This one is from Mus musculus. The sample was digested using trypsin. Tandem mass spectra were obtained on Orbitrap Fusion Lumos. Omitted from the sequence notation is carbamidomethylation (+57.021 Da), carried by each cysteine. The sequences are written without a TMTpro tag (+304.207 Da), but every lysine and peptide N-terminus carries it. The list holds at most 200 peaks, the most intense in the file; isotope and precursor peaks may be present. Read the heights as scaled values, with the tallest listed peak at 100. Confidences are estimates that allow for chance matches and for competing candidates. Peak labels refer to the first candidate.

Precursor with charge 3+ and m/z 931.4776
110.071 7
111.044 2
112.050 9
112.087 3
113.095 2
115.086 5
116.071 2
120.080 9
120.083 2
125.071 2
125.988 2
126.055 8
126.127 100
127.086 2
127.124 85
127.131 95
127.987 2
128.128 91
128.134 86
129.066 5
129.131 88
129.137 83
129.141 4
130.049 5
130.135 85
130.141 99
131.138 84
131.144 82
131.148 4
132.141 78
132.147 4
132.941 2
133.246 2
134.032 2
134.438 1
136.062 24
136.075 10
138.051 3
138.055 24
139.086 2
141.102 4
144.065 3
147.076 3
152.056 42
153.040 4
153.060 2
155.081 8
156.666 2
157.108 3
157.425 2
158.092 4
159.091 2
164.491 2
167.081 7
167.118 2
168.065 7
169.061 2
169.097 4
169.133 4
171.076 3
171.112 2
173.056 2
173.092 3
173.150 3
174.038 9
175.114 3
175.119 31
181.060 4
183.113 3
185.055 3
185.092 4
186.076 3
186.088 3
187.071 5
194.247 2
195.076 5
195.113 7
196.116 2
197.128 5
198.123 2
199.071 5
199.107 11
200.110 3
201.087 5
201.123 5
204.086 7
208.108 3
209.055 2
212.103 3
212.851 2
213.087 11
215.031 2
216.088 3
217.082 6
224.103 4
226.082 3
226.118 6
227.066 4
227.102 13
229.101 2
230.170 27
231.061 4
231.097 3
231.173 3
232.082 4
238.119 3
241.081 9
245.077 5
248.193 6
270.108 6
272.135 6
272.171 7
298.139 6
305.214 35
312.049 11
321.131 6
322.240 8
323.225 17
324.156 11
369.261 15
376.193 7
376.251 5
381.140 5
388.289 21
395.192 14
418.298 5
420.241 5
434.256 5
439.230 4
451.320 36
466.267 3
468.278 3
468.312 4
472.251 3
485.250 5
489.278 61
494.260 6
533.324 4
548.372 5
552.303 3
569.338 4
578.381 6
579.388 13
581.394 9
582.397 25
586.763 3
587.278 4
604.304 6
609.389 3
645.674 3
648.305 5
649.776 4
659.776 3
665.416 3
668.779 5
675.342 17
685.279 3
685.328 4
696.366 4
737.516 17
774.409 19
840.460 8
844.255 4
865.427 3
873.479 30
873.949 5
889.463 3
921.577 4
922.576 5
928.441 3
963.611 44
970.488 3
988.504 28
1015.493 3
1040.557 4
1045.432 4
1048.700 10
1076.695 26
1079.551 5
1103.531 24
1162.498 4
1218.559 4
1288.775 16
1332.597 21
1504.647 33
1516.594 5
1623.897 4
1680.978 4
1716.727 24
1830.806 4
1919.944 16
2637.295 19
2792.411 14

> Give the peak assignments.
175.119	y1
376.193	y3
489.278	y4
604.304	y5
675.342	y6
774.409	y7
873.479	y8
988.504	y9
1103.531	y10
1218.559	y11
1332.597	y12
1504.647	y14
1716.727	y16
737.516	b1
369.261	b1(2+)
963.611	b3
1076.695	b4
1288.775	b6
1919.944	b12
157.108	y1-18
158.092	y1-17
272.135	y2-17
472.251	y4-17
587.278	y5-17
970.488	y9-18
1048.700	a4
2792.411	p
270.108	PDG internal
112.087	imm. R-17
305.214	cleaved tag
126.127	tag reporter
127.124	tag reporter
127.131	tag reporter
128.128	tag reporter
128.134	tag reporter
129.131	tag reporter
129.137	tag reporter
129.141	tag reporter
130.135	tag reporter
130.141	tag reporter
131.138	tag reporter
131.144	tag reporter
131.148	tag reporter
132.141	tag reporter
132.147	tag reporter

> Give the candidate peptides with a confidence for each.
KPELPDGDNDDDVVADISNR (very high)

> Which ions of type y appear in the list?
y1, y3, y4, y5, y6, y7, y8, y9, y10, y11, y12, y14 and y16.

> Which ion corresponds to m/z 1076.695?
The peak at m/z 1076.695 belongs to b4, i.e. the first 4 residues (KPEL), charge 1+.

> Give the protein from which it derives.
Scinderin (Scin, Q60604), residues 227 to 246.